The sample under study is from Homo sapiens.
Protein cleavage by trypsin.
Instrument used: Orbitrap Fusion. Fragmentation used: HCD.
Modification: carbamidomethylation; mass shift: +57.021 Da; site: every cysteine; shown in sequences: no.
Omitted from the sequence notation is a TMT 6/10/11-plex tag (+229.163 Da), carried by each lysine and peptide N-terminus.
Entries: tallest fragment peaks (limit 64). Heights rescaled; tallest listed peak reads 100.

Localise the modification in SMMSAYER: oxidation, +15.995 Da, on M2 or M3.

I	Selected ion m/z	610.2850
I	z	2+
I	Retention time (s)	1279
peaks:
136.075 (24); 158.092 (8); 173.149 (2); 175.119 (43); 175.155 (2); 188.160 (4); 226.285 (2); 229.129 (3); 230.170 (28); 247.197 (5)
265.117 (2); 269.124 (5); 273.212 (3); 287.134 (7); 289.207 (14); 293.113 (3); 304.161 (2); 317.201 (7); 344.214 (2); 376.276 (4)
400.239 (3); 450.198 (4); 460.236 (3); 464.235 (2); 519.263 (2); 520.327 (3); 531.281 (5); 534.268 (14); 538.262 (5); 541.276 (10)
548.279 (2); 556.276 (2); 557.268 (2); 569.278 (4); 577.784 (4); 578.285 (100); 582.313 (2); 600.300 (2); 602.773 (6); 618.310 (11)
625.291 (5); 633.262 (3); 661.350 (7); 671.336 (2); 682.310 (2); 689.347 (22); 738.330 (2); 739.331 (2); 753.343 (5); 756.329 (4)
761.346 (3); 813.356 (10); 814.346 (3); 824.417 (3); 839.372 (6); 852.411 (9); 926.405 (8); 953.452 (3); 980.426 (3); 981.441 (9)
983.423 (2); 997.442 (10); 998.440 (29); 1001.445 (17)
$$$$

Localized to M2: SM(ox)MSAYER. M2, not M3, is consistent with b2 at 464.235 and y6 at 756.329.

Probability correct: 99%
Annotation: 136.08 Y immonium; 158.09 y1-NH3; 175.12 y1; 230.17 whole tag; 287.13 y2-NH3; 289.21 a1; 304.16 y2; 317.20 b1; 400.24 b2-CH4SO; 450.20 y3-NH3; 464.24 b2; 531.28 b3-CH4SO; 538.26 y4; 578.29 parent-CH4SO++; 618.31 b4-CH4SO; 625.29 y5; 682.31 b4; 689.35 b5-CH4SO; 738.33 y6-H2O; 753.34 b5; 756.33 y6; 839.37 y7-CH4SO; 852.41 b6-CH4SO